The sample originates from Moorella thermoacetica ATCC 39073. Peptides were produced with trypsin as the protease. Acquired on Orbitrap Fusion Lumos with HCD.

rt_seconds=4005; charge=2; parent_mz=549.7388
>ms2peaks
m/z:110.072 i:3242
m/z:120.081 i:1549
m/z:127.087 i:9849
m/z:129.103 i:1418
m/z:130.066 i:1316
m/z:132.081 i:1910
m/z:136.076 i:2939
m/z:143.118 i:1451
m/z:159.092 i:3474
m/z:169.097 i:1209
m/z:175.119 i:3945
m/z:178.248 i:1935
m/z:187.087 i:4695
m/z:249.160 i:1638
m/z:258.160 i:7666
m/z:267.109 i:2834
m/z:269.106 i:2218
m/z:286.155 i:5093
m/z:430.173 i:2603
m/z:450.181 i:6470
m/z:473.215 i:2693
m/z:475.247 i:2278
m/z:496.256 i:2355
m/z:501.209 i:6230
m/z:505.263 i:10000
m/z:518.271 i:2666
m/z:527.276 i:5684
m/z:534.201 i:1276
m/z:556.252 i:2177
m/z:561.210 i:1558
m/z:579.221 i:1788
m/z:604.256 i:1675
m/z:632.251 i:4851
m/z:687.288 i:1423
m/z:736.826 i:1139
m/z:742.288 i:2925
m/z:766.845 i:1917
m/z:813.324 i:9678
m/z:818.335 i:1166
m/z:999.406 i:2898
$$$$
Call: VWAYEHMY
Confidence: 0.99
PTMs: none | Monoisotopic mass: 1097.4641 Da | Neutral mass: 1097.463 Da | Peptide ends: one end was not made by the enzyme
Fragment ions: 813.324 is y(6) | 258.160 is a(2) | 450.181 is y(3) | 501.209 is internal-AYEH | 286.155 is b(2) | 159.092 is imm. W | 110.072 is imm. H | 136.076 is imm. Y | 742.288 is y(5) | 999.406 is y(7) | 430.173 is internal-YEH | 579.221 is y(4) | 561.210 is y(4)-H2O